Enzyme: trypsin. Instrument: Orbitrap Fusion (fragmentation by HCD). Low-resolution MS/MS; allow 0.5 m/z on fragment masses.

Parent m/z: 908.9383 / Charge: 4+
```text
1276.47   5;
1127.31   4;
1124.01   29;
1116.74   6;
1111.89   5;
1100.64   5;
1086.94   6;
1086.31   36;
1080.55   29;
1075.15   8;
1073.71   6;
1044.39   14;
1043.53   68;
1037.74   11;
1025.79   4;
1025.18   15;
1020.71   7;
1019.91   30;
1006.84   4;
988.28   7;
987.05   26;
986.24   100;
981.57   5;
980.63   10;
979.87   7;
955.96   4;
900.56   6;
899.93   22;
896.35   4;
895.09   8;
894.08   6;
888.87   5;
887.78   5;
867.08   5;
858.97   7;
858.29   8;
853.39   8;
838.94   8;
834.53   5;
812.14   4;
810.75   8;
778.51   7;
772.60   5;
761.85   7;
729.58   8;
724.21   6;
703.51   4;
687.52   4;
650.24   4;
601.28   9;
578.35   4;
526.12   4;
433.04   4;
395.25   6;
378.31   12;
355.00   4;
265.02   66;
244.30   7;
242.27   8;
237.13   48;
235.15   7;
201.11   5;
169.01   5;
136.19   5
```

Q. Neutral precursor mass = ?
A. 3631.724 Da, from (m/z − 1.00728) × 4.

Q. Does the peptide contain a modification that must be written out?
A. Yes. Present: carbamidomethylation on C25.

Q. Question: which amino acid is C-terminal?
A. Arginine, written R.

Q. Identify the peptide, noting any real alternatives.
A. {"TYLQATPYFDRLDYVAPMNQEHAFC[Carbamidomethyl]LAIER": "high"}

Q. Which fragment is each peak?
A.
m/z 986.24: y24+++
m/z 1043.53: y26+++
m/z 265.02: b2+
m/z 237.13: a2+
m/z 1086.31: y27+++
m/z 1019.91: y25+++
m/z 1025.18: y17++
m/z 378.31: b3+
m/z 601.28: y5+
m/z 858.29: y14++
m/z 894.08: y15++
m/z 136.19: imm Y

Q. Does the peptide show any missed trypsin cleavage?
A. Missed cleavages: 1; C-terminal to R11.

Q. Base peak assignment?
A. Peak m/z 986.24 -> y24+++: the last 24 residues (PYFDRLDYVAPMNQEHAFCLAIER), charge 3+.